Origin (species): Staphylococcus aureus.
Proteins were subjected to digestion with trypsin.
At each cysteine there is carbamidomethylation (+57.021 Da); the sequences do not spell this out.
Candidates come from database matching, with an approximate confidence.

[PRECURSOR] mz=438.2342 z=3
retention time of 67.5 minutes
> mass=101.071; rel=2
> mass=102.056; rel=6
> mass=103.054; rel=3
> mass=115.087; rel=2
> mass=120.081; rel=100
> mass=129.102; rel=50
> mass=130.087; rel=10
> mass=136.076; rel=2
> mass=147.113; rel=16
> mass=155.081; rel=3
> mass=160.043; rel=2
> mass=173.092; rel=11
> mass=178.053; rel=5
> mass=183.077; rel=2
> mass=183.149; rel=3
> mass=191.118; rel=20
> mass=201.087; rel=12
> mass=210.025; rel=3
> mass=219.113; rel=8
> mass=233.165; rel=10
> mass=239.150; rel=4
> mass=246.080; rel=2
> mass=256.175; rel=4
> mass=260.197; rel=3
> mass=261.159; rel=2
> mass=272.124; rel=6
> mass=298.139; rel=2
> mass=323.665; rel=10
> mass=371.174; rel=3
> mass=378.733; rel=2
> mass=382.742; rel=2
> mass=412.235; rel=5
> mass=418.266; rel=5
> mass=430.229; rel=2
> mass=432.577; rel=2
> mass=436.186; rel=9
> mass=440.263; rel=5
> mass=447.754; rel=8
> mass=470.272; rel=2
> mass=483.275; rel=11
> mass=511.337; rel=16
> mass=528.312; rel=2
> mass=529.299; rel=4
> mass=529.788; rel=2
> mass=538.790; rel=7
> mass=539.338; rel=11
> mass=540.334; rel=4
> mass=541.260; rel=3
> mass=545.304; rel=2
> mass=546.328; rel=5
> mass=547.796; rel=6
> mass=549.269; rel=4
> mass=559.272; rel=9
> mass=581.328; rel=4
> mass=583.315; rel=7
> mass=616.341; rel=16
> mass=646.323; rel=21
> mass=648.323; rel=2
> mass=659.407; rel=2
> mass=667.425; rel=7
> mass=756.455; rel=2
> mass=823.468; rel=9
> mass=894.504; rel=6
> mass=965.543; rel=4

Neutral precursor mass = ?
Multiplying (m/z − 1.00728) by 3 gives a neutral mass of 1311.681 Da.

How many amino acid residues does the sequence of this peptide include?
13 residues.

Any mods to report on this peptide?
None.

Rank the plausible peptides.
FAEAAGGKGYTIK
Confidence in the match: very strong, 98%

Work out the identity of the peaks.
m/z 102.056: Imm-E
m/z 120.081: Imm-F
m/z 129.102: y1-H2O
m/z 130.087: y1-NH3
m/z 136.076: Imm-Y
m/z 147.113: y1
m/z 173.092: AE-CO internal
m/z 183.077: AE-H2O internal
m/z 191.118: a2
m/z 201.087: AE internal
m/z 219.113: b2
m/z 260.197: y2
m/z 272.124: AEA internal
m/z 412.235: y8^2
m/z 447.754: y9^2
m/z 483.275: y10^2
m/z 538.790: y11-H2O^2
m/z 547.796: y11^2
m/z 581.328: y5
m/z 583.315: y12^2
m/z 823.468: y8
m/z 894.504: y9
m/z 965.543: y10
Probable co-eluting peptide: VRPSVKPICEK, charge 3, m/z 438.25; its peaks: b2 256.175, y3 436.186, b4 440.263, y4 549.269, y5 646.323, b6 667.425